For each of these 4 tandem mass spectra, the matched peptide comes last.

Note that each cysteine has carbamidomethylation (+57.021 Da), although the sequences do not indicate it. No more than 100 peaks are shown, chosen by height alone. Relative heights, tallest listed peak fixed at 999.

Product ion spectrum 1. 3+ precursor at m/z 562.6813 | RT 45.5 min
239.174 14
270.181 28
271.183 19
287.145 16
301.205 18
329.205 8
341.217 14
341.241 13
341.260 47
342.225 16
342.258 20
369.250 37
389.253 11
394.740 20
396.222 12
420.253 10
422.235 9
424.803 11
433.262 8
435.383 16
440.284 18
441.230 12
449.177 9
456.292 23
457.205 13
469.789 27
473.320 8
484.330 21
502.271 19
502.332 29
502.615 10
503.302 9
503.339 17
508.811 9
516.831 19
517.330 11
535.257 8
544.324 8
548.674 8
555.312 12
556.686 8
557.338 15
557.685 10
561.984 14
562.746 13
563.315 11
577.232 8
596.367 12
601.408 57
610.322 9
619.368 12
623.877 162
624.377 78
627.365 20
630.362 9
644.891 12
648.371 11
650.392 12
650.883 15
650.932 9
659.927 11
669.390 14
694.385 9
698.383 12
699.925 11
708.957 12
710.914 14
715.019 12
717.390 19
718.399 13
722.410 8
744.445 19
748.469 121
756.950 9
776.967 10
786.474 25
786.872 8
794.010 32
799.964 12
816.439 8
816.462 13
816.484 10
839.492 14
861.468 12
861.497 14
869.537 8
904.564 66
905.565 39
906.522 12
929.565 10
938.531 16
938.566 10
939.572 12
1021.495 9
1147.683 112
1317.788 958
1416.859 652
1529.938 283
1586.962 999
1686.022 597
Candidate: VGLVAVDKGVFVLNKK
Estimated confidence: almost certain
Lower-ranked matches: -
Modified residues: none | Formula: C79H136N20O20 | Species: Bos taurus
Explained peaks: 270.181 -> b_3; 301.205 -> y_5^2; 341.217 -> int. GLVA; 369.250 -> b_4; 389.253 -> y_3; 420.253 -> b_9^2; 440.284 -> b_5; 469.789 -> b_10^2; 502.332 -> y_4; 503.339 -> y_4 iso1; 516.831 -> y_9^2; 517.330 -> y_9^2 iso1; 556.686 -> prec-18^3; 601.408 -> y_5; 623.877 -> y_11^2; 624.377 -> y_11^2 iso1; 650.392 -> y_12-18^2; 650.883 -> y_12-17^2; 699.925 -> y_13-18^2; 748.469 -> y_6; 756.950 -> y_14-17^2; 839.492 -> b_9; 904.564 -> y_8; 905.565 -> y_8 iso1; 938.566 -> b_10; 939.572 -> b_10 iso1; 1147.683 -> y_10; 1317.788 -> y_12; 1416.859 -> y_13; 1529.938 -> y_14; 1586.962 -> y_15; 1686.022 -> prec

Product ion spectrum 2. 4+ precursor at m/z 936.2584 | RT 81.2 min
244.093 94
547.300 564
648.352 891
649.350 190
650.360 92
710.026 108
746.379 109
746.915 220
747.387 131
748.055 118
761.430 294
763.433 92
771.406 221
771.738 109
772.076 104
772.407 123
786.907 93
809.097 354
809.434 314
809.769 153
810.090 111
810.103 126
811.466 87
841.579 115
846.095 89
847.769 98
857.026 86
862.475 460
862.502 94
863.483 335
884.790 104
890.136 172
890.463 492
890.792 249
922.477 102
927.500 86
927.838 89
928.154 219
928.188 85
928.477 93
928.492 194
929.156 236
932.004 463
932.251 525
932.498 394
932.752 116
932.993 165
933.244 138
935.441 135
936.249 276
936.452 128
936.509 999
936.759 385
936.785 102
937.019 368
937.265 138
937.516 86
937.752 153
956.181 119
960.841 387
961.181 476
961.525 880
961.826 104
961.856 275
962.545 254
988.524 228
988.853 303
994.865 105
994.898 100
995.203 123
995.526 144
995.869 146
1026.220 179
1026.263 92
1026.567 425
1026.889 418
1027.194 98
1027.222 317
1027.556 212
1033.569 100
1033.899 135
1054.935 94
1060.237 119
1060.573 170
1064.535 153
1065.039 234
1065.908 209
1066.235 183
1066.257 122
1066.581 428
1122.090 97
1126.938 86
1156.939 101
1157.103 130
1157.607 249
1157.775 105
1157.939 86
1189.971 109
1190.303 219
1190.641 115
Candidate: DLGNTFRPQVHLLPPPSEELALNELVTLTCLVR
Estimated confidence: highly likely
Lower-ranked matches: -
Modified residues: only the fixed ones | Formula: C167H273N45O50S
Explained peaks: 547.300 -> y_4; 648.352 -> y_5; 649.350 -> y_5 iso1; 650.360 -> y_5 iso2; 710.026 -> b_19^3; 761.430 -> y_6; 771.406 -> b_21^3; 771.738 -> b_21^3 iso1; 772.076 -> b_21^3 iso2; 772.407 -> b_21^3 iso3; 809.097 -> b_22^3; 809.434 -> b_22^3 iso1; 809.769 -> b_22^3 iso2; 810.103 -> b_22^3 iso3; 862.475 -> y_7; 863.483 -> y_7 iso1; 890.136 -> b_24^3; 890.463 -> b_24^3 iso1; 890.792 -> b_24^3 iso2; 928.477 -> y_16-17^2; 932.004 -> prec-17^4; 932.251 -> prec-17^4 iso1; 932.498 -> prec-17^4 iso2; 932.752 -> prec-17^4 iso3; 936.249 -> prec^4; 960.841 -> b_26^3; 961.181 -> b_26^3 iso1; 961.525 -> b_26^3 iso2; 961.856 -> b_26^3 iso3; 1064.535 -> b_19^2; 1065.039 -> b_19^2 iso1; 1065.908 -> b_29^3; 1066.235 -> b_29^3 iso1; 1156.939 -> b_31^3; 1189.971 -> b_32^3; 1190.303 -> b_32^3 iso1; 1190.641 -> b_32^3 iso2

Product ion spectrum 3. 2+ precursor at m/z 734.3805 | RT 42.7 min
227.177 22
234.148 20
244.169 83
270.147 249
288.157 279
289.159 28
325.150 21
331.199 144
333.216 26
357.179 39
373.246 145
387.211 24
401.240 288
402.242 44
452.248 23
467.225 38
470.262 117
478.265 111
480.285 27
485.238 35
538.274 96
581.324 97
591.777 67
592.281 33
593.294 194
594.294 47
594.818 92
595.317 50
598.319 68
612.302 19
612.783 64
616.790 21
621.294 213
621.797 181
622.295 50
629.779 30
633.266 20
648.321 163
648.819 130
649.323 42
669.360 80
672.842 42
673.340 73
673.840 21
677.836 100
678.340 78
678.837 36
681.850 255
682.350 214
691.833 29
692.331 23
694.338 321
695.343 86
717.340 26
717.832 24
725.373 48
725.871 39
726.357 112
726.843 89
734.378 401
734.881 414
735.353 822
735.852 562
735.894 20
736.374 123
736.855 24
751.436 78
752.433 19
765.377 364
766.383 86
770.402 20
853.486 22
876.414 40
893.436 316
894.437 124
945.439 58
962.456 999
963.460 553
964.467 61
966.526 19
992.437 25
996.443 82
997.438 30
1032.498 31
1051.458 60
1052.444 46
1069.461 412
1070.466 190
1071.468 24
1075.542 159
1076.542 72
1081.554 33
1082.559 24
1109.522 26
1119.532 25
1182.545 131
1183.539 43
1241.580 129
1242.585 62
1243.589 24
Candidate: IICDNTGITFVSK
Estimated confidence: highly likely
Lower-ranked matches: -
Modified residues: only the fixed ones | Formula: C64H106N16O21S | Species: Bos taurus
Explained peaks: 227.177 -> b_2; 234.148 -> y_2; 333.216 -> y_3; 387.211 -> b_3; 480.285 -> y_4; 581.324 -> y_5; 612.783 -> y_11-17^2; 621.294 -> y_11^2; 621.797 -> y_11^2 iso1; 622.295 -> y_11^2 iso2; 677.836 -> y_12^2; 678.340 -> y_12^2 iso1; 678.837 -> y_12^2 iso2; 725.373 -> prec-18^2; 725.871 -> prec-18^2 iso1; 734.378 -> prec^2; 734.881 -> prec^2 iso1; 751.436 -> y_7; 752.433 -> y_7 iso1; 966.526 -> y_9; 1081.554 -> y_10; 1082.559 -> y_10 iso1; 1241.580 -> y_11; 1242.585 -> y_11 iso1; 1243.589 -> y_11 iso2

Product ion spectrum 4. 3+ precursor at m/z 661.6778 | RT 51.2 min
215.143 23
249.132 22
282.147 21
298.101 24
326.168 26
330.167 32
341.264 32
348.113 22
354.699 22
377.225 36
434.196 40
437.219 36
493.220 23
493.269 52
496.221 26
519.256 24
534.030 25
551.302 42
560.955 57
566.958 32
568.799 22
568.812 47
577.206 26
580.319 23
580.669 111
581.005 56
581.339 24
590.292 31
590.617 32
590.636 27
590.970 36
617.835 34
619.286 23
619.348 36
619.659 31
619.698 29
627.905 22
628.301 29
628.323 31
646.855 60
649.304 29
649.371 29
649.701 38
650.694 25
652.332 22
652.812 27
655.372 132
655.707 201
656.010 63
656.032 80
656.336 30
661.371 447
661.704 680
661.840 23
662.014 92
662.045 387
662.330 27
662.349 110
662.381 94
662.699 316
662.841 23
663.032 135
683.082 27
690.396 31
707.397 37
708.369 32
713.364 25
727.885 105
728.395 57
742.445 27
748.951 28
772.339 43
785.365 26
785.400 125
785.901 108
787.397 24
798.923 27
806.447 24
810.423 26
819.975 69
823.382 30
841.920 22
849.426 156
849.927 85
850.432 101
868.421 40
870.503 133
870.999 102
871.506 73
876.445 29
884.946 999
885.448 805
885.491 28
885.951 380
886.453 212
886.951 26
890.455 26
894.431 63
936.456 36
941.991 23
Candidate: TIAQDYGVLKADEGISFR
Estimated confidence: highly likely
Lower-ranked matches: -
Modified residues: none | Formula: C88H139N23O29
Explained peaks: 215.143 -> b_2; 617.835 -> y_11^2; 656.010 -> prec-17^3; 708.369 -> y_6; 727.885 -> y_13^2; 785.400 -> y_14^2; 785.901 -> y_14^2 iso1; 823.382 -> y_7; 849.426 -> y_15^2; 849.927 -> y_15^2 iso1; 850.432 -> y_15^2 iso2; 876.445 -> y_16-17^2; 884.946 -> y_16^2; 885.448 -> y_16^2 iso1; 885.951 -> y_16^2 iso2; 886.453 -> y_16^2 iso3; 894.431 -> y_8

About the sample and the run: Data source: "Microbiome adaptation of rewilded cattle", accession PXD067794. In terms of species, the sample is from Bos taurus. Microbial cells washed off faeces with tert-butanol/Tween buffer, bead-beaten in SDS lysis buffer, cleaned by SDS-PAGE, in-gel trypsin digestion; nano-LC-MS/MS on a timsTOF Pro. Proteolysis: trypsin. The mass spectrometer used for acquisition was timsTOF Pro.